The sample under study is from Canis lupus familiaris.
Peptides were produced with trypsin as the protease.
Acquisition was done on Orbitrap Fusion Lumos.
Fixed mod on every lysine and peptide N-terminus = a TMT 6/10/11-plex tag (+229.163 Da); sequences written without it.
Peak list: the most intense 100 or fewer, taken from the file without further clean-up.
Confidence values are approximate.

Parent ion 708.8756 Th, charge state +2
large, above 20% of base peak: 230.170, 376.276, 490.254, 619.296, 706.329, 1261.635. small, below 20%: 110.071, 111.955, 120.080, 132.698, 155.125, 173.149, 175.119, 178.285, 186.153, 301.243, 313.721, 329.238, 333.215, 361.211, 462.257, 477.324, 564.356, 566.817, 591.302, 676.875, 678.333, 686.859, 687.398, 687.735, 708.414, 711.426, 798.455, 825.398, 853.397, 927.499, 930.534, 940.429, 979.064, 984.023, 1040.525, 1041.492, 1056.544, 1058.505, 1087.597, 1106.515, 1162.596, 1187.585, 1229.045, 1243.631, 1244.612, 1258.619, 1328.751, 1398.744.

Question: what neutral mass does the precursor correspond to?
Taking the proton mass 1.00728 off the m/z and then multiplying by 2 gives 1415.737 Da.

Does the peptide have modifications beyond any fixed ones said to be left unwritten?
No modification to report.

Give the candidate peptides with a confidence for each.
MEESFSTK (confident, 99%)

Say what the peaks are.
ion	m/z
tag ion	230.170
y1	376.276
b3	619.296
b2	490.254
b4	706.329
y3	564.356
y5	798.455
y7	1056.544
b5	853.397
b1	361.211
a1	333.215
y2	477.324
b6	940.429
y4	711.426
a3	591.302
y6	927.499
a5	825.398
a2	462.257
a4	678.333
imm F	120.080

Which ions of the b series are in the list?
b1, b2, b3, b4, b5 and b6.